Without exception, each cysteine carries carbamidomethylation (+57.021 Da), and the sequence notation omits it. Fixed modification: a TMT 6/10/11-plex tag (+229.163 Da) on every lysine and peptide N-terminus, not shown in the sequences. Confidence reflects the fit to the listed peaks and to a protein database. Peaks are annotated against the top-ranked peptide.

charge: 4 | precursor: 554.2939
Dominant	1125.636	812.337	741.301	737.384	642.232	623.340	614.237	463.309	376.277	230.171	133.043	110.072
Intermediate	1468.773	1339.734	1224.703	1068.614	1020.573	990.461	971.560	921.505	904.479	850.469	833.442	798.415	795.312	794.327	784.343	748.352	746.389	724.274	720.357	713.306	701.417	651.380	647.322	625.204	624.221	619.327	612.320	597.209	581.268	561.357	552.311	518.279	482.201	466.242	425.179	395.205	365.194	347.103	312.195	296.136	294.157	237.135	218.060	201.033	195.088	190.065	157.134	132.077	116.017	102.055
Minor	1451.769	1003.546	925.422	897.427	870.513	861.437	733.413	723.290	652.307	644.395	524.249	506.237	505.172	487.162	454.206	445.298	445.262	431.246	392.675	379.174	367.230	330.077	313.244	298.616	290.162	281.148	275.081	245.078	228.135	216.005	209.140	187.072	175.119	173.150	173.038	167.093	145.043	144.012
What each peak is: 376.277 [y1]; 230.171 [intact tag]; 110.072 [imm. H]; 1125.636 [y8]; 647.322 [b4]; 1068.614 [y7]; 1224.703 [y9]; 102.055 [imm. E]; 746.389 [b5]; 1339.734 [y10]; 518.279 [b3]; 990.461 [b7]; 1468.773 [y11]; 971.560 [y6]; 619.327 [a4]; 431.246 [b2]; 870.513 [y5]
Sequence: SNSEVEDVGPTSHNRK [99%]
Modifications: only the fixed ones
Calculated mass: 2213.1442 Da
Matched intensity: 24%
Bond coverage: 11 of 15
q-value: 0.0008
Precursor neutral mass: 2213.146 Da

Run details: Organism(s): Homo sapiens. Conditions of this sample: strain: iPSC line with NKX2-1 GFP and SFTPC tdTomato reporters; material: iPSC-derived alveolar epithelial type 2 cells; genotype: doxycycline-inducible KRAS G12D in AAVS1; extract: whole proteome; tmt mix: doxycycline vs vehicle. Enzyme used for proteolysis: trypsin. The mass spectrometer was Q Exactive HF-X. Charge deconvolution was applied to those fragments whose charge was readable.